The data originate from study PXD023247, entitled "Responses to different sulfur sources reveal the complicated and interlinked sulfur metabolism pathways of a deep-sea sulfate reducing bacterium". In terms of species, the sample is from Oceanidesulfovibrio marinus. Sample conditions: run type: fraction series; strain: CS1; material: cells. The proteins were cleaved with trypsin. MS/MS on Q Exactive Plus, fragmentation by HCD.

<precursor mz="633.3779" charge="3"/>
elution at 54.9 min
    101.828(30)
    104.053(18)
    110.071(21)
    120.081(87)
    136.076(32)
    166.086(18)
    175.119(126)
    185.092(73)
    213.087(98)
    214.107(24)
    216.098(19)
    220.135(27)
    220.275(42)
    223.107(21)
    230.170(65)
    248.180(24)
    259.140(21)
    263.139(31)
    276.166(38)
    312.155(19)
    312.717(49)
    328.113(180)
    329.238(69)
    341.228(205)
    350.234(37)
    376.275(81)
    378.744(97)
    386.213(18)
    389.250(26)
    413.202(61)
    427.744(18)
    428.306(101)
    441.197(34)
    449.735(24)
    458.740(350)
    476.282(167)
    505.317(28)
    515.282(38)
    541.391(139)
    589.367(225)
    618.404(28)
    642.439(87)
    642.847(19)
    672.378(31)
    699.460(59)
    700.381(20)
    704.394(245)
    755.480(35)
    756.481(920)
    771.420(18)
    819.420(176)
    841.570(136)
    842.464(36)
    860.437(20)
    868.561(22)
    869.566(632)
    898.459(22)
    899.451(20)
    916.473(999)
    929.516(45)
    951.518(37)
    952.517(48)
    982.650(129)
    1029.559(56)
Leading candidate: (+229.16)-VVLTGGLLPDDISLTR
Confidence in the match: confident, 99%
Monoisotopic mass: 1897.1087 Da
Precursor error: +1.7 ppm
Explained intensity: 80%
Bond coverage: 15 of 15
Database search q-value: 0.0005
Order not fixed by the main ion series: none
Peak annotations:
    101.828(30) ?
    104.053(18) ?
    110.071(21) ?
    120.081(87) ?
    136.076(32) ?
    166.086(18) ?
    175.119(126) y1
    185.092(73) int(PD-CO)
    213.087(98) int(PD)
    214.107(24) ?
    216.098(19) int(TGG)
    220.135(27) ?
    220.275(42) ?
    223.107(21) ?
    230.170(65) tag ion
    248.180(24) ?
    259.140(21) y2-NH3
    263.139(31) ?
    276.166(38) y2
    312.155(19) ?
    312.717(49) ?
    328.113(180) int(PDD)
    329.238(69) b1
    341.228(205) ?
    350.234(37) ?
    376.275(81) ?
    378.744(97) ?
    386.213(18) ?
    389.250(26) y3
    413.202(61) ?
    427.744(18) ?
    428.306(101) b2
    441.197(34) int(LPDD)
    449.735(24) y8-H2O^2
    458.740(350) y8^2
    476.282(167) y4
    505.317(28) ?
    515.282(38) y9^2
    541.391(139) b3
    589.367(225) y5
    618.404(28) ?
    642.439(87) b4
    642.847(19) ?
    672.378(31) ?
    699.460(59) b5
    700.381(20) ?
    704.394(245) y6
    755.480(35) ?
    756.481(920) b6
    771.420(18) ?
    819.420(176) y7
    841.570(136) a7
    842.464(36) ?
    860.437(20) ?
    868.561(22) ?
    869.566(632) b7
    898.459(22) y8-H2O
    899.451(20) y8-NH3
    916.473(999) y8
    929.516(45) ?
    951.518(37) ?
    952.517(48) ?
    982.650(129) b8
    1029.559(56) y9